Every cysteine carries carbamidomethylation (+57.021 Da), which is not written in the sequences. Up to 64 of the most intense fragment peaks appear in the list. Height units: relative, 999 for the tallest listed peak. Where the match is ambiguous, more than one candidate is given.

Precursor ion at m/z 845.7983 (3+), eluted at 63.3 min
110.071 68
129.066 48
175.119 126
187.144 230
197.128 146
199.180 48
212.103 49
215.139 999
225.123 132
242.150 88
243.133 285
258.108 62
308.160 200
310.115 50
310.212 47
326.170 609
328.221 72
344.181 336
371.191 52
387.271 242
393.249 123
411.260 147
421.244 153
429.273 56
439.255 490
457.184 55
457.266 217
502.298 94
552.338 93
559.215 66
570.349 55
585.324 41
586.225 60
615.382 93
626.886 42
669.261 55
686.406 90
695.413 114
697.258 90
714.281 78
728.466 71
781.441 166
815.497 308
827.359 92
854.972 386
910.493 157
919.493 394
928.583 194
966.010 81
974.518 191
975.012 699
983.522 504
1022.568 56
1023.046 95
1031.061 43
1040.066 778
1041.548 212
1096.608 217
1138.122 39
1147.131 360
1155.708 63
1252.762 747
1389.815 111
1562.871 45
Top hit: EITLLQEFGDHPNIISLLDVIR (confidence 99%)
Modified residues: none | Calculated mass: 2534.3744 Da | Precursor error: -0.5 ppm | Explained intensity: 83% | Backbone bonds with an ion: 17 of 21 | Source protein: Mitogen-activated protein kinase 15 (MAPK15, Q8TD08) | Position in protein: 60-81 | Measured neutral mass: 2534.373 Da | Order not fixed by the main ion series: E1-I2, G9-D10, N13-I14, V20-I21
Fragment assignments: 175.12 y1 +R, 387.27 y3 +VI, 502.30 y4 +D, 615.38 y5 +L, 728.47 y6 +L, 815.50 y7 +S, 928.58 y8 +I, 1155.71 y10 +NI, 1252.76 y11 +P, 626.89 y11 2+, 1389.82 y12 +H, 695.41 y12 2+, 781.44 y14 2+ +GD, 854.97 y15 2+ +F, 919.49 y16 2+ +E, 983.52 y17 2+ +Q, 1040.07 y18 2+ +L, 1096.61 y19 2+ +L, 1147.13 y20 2+ +T, 243.13 b2 +EI, 344.18 b3 +T, 457.27 b4 +L, 570.35 b5 +L, 974.52 b8 +QEF, 686.41 y12-H2O 2+, 910.49 y16-H2O 2+, 975.01 y17-NH3 2+, 1031.06 y18-H2O 2+, 1138.12 y20-H2O 2+, 225.12 b2-H2O, 326.17 b3-H2O, 439.26 b4-H2O, 552.34 b5-H2O, 215.14 a2, 429.27 a4, 212.10 int. PN, 242.15 int. LQ, 258.11 int. QE, 310.12 int. GDH, 310.21 int. ITL-H2O, 328.22 int. ITL, 371.19 int. LQE, 457.18 int. FGDH, 110.07 Imm-H

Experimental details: The biological source of the sample is Homo sapiens. Protease: trypsin. The method of fragmentation was HCD.